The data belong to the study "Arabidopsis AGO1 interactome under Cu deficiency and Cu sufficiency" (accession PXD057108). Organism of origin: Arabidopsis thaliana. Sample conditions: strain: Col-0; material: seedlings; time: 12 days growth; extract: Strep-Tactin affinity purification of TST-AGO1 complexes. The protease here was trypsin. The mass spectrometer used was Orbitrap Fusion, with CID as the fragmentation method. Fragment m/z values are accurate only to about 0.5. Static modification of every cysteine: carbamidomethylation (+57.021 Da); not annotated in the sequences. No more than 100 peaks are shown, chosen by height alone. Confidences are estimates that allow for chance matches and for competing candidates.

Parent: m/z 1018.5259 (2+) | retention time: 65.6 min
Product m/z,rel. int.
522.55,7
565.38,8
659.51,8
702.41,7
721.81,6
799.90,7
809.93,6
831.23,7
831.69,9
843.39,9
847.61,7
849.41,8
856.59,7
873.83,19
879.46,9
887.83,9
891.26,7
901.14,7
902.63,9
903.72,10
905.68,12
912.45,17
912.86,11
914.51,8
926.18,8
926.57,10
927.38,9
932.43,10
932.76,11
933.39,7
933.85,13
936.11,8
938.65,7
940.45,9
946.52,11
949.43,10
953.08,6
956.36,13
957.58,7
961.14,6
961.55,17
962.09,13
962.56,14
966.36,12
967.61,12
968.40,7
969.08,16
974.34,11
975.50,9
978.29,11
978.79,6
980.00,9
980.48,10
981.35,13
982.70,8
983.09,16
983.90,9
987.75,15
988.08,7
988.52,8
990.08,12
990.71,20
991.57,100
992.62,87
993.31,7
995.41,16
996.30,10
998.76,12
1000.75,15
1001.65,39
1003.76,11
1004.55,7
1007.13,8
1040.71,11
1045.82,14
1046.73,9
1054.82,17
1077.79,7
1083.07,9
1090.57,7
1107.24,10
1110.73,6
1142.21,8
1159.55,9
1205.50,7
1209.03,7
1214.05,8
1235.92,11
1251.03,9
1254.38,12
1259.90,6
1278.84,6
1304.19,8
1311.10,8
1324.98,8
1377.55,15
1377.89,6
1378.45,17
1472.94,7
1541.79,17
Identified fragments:
y4	565.38
b6	659.51
b8	831.69
b9	946.52
y17++	962.09
y8	991.57
y9	1090.57
y10	1205.50
y12	1377.55
Likeliest peptide: IVIGLYGDDVPQ(deam)TVENFR, tentative; alternatively IVIGLYGDDVPQTVEN(deam)FR, doubtful